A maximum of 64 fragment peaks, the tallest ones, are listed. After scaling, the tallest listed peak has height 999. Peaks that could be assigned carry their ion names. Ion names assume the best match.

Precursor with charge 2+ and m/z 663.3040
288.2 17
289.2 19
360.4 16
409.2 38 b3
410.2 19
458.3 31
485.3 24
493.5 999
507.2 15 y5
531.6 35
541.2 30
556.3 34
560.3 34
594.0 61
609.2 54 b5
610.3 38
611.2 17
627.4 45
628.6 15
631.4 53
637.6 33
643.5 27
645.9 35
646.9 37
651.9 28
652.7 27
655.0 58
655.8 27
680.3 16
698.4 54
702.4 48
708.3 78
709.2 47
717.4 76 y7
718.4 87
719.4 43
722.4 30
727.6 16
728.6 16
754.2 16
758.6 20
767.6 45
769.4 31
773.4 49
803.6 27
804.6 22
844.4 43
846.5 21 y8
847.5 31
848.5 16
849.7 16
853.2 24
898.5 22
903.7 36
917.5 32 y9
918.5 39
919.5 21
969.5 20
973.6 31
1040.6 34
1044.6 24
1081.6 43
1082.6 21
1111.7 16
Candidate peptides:
1) NMYAEPLGAGM[Oxidation]R (90%)
Calculated mass: 1324.5904 Da; Error: +2.3 ppm; Bond coverage: 4 of 11; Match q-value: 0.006; Protein match: Pyruvate dehydrogenase E1 component subunit alpha (CHLRE_07g337650v5, A0A2K3DKC3); Residues: 367-378

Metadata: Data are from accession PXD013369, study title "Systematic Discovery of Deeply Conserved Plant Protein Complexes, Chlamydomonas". Sampled organism(s): Chlamydomonas reinhardtii. Conditions of this sample: run type: fraction series; strain: UTEX 2337 (cell wall-less); material: whole cells; extract: nuclear extract (CelLytic PN kit); method: size exclusion fractionation (BioSep-SEC-s4000), Orbitrap Fusion; fraction: 27. Proteins were proteolysed with trypsin. Fragment m/z values are accurate only to about 0.5.